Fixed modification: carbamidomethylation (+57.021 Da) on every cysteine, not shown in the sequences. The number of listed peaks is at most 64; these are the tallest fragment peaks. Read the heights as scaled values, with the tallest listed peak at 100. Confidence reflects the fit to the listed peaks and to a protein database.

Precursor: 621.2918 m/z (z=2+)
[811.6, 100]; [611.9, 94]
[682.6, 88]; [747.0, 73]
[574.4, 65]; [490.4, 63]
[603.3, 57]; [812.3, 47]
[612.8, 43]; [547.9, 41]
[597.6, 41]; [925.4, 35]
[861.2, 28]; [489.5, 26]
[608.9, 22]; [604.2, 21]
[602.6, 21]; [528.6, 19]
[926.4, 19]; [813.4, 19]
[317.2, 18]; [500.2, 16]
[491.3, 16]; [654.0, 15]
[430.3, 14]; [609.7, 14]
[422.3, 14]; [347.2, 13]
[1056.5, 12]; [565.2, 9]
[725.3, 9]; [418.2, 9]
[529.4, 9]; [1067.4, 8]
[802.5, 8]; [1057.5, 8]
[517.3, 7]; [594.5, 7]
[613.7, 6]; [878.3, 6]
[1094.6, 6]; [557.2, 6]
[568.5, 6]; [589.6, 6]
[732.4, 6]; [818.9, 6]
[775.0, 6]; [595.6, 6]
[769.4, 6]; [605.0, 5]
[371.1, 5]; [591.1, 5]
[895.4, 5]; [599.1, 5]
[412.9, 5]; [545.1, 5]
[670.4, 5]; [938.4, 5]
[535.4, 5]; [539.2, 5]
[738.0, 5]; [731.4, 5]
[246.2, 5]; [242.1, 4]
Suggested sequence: NAMLSCFATAR - 99%
PTMs: only the fixed ones; Chemical formula: C51H84N16O16S2; Mass error: -0.2 ppm; Bonds covered: 9 of 10; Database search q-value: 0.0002; Measured neutral mass: 1240.569 Da; Stretches of unproven order: N1-A2
Peaks accounted for: 246.2 y2 | 317.2 b3 | 347.2 y3 | 418.2 y4 | 430.3 b4 | 500.2 b5-NH3 | 517.3 b5 | 565.2 y5 | 611.9 parent-H2O^2 | 725.3 y6 | 812.3 y7 | 813.4 y7 13C | 878.3 b8-NH3 | 895.4 b8 | 925.4 y8 | 926.4 y8 13C | 1056.5 y9 | 1057.5 y9 13C | 1067.4 b10

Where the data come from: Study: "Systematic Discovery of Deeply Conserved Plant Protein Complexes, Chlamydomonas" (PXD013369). Species sampled: Chlamydomonas reinhardtii. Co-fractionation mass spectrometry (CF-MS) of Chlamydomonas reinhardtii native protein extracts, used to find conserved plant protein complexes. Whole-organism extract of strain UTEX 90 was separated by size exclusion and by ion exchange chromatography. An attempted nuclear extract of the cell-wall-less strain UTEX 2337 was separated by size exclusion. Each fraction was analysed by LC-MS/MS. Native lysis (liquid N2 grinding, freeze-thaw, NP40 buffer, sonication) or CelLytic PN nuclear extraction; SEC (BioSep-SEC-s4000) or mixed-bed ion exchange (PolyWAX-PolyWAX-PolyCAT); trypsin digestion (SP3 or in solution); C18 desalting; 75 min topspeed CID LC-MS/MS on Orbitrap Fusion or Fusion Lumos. Conditions of this sample: run type: fraction series; strain: UTEX 2337 (cell wall-less); material: whole cells; extract: nuclear extract (CelLytic PN kit); method: size exclusion fractionation (BioSep-SEC-s4000), Orbitrap Fusion; fraction: 14. The peptides come from proteins digested with trypsin. MS2 resolution: low (0.5 m/z tolerance).